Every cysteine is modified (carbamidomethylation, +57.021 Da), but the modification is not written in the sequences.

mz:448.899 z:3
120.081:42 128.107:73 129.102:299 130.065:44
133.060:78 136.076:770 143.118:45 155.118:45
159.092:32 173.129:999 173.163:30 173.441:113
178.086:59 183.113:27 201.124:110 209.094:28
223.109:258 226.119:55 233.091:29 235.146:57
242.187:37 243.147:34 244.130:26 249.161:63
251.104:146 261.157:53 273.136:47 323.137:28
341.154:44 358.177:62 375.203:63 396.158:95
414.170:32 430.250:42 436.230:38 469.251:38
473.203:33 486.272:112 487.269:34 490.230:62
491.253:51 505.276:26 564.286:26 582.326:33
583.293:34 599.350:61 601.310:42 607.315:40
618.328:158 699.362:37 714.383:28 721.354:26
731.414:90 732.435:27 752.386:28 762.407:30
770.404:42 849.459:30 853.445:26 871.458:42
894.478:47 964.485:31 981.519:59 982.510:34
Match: TVYSYIKDNKN
Confidence: 0.99
Modifications: none
Elemental formula: C60H93N15O20
Matched intensity: 66%
Cleavages seen: 9 of 10
Marked peaks: y1 (133.060); immonium Y (136.076); a2 (173.129); b2-H2O (183.113); b2 (201.124); int. YS-CO (223.109); int. IK (242.187); y2-H2O (243.147); y2-NH3 (244.130); int. YS (251.104); y2 (261.157); y3-NH3 (358.177); y3 (375.203); int. YSY-H2O (396.158); int. YSY (414.170); y4-NH3 (473.203); int. KDNK (486.272); y4 (490.230); y8++ (491.253); y9-NH3++ (564.286); y5-NH3 (601.310); y5 (618.328); y6-NH3 (714.383); y6 (731.414); y7 (894.478); y8-NH3 (964.485); y8 (981.519)

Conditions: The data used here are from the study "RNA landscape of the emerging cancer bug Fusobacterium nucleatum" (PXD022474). The sample under study is from Fusobacterium nucleatum subsp. nucleatum ATCC 23726. Proteins alkylated, acetone precipitated and trypsin digested; peptides desalted and analysed by nano LC-MS/MS on an Orbitrap Fusion with PicoView ion source. Peptides were produced with trypsin as the protease. Data were collected with HCD fragmentation on Orbitrap Fusion.